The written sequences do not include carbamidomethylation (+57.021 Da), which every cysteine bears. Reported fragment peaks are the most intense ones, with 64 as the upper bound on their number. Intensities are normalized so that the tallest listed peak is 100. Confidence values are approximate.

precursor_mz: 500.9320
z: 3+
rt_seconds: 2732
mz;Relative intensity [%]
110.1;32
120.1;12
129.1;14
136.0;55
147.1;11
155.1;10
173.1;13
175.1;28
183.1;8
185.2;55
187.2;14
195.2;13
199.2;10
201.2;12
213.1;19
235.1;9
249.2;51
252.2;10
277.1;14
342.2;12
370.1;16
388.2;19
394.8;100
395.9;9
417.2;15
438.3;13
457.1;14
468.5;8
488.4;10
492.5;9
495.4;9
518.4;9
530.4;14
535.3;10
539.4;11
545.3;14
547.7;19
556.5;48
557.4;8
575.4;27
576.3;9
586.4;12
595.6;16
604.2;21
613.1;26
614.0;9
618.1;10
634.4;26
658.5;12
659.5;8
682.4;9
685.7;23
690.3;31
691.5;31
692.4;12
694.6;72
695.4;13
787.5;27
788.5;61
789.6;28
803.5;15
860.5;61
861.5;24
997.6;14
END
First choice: IYINHGIDSALER [almost certain]
Elemental formula: C66H105N19O21
Mass error: +0.6 ppm
Share of listed intensity explained: 39%
Source protein: CLU central domain-containing protein (TGME49_298010, S8FEI7)
Location: 1999-2011
Organism: Toxoplasma gondii
Precursor neutral mass: 1499.774 Da
Stretches of unproven order: L11-E12
Labelled peaks:
110.1 → imm. H
136.0 → imm. Y
175.1 → y1
249.2 → a2
277.1 → b2
417.2 → y3
488.4 → y4
556.5 → y10^2
575.4 → y5
576.3 → y5 iso1
613.1 → y11^2
690.3 → y6
694.6 → y12^2
803.5 → y7
860.5 → y8
861.5 → y8 iso1
997.6 → y9

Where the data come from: The analysed material came from Toxoplasma gondii. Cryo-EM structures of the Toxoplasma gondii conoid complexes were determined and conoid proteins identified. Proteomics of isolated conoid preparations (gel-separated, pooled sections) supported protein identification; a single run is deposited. Digestion of the proteins employed trypsin. Source instrument: Orbitrap Eclipse. Fragments were measured at unit resolution, so match them within 0.5 m/z.